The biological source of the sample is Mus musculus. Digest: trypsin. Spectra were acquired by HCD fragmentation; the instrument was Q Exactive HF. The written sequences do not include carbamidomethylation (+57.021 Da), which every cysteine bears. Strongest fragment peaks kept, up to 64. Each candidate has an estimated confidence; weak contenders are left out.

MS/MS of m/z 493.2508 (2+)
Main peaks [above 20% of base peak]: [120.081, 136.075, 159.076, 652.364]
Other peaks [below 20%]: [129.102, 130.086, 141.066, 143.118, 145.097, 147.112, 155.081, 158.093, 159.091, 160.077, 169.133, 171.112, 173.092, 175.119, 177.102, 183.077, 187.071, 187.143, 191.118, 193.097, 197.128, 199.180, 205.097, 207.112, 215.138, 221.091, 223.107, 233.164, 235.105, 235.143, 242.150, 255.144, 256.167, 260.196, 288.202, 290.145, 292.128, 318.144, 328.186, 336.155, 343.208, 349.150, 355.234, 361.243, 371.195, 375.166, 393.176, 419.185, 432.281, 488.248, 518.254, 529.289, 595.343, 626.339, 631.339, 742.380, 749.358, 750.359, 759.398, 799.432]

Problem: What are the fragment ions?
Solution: 147.11 -> y1+; 260.20 -> y2+; 361.24 -> y3+; 432.28 -> y4+; 595.34 -> y5+; 652.36 -> y6+; 799.43 -> y7+; 187.07 -> b2+; 129.10 -> y1-H2O+; 130.09 -> y1-NH3+; 159.08 -> a2+; 145.10 -> internal AT-CO; 155.08 -> internal AT-H2O; 173.09 -> internal AT; 177.10 -> internal FG-CO; 187.14 -> internal TL-CO; 193.10 -> internal GY-CO; 197.13 -> internal TL-H2O; 205.10 -> internal FG; 207.11 -> internal YA-CO; 215.14 -> internal TL; 221.09 -> internal GY; 235.11 -> internal YA; 292.13 -> internal GYA; 318.14 -> internal YAT-H2O; 336.16 -> internal YAT; 393.18 -> internal GYAT; 120.08 -> Imm-F; 136.08 -> Imm-Y

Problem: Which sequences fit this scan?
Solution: DAFGYATLK
Confidence: firm, 99%

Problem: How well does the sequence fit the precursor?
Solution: Expected m/z 493.2531; deviation -4.7 ppm.

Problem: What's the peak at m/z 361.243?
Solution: The peak at m/z 361.243 belongs to y3+, i.e. the last 3 residues (TLK), charge 1+.

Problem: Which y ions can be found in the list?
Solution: y1, y2, y3, y4, y5, y6 and y7.